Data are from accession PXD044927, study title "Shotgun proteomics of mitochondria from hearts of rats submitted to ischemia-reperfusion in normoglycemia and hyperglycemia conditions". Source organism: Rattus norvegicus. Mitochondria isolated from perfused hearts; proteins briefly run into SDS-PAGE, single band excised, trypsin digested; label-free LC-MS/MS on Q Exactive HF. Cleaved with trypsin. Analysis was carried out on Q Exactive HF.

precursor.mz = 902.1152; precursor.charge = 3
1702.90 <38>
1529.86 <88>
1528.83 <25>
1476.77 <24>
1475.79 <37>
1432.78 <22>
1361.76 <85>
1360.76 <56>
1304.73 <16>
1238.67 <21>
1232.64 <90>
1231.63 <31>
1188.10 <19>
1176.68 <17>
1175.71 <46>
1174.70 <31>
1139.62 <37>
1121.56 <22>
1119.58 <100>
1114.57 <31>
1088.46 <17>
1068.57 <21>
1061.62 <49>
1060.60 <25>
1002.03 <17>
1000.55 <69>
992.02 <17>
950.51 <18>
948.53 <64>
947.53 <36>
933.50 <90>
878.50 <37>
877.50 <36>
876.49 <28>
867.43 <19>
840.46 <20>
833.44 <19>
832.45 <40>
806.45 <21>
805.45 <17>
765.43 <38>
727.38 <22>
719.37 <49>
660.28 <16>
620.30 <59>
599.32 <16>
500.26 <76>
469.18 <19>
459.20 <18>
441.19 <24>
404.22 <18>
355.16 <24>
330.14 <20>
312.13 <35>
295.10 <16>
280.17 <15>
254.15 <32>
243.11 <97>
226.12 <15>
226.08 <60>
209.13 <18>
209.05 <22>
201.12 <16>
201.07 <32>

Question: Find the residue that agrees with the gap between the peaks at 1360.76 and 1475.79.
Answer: That is a gap of 115.03, so it matches aspartate (D) (residue mass 115.03).

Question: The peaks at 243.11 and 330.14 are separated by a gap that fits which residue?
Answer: A difference of 87.03 is observed; it matches serine (S), residue mass 87.03.

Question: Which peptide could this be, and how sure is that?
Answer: NQSFC[+125.0477]PTVNLDKLWTLVSEQTR
Estimated confidence: confident, 99%

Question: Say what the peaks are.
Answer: y3 (404.22), y5 (620.30), y6 (719.37), y7 (832.45), y8 (933.50), y9 (1119.58), y10 (1232.64), y11 (1360.76), y12 (1475.79), y14 (1702.90), y17 2+ (1000.55), y18 2+ (1114.57), y19 2+ (1188.10), y20 2+ (1231.63), b2 (243.11), b3 (330.14), y17-NH3 2+ (992.02), b2-NH3 (226.08), b3-H2O (312.13), b4-H2O (459.20), internal-TV (201.12), y11 13C (1361.76)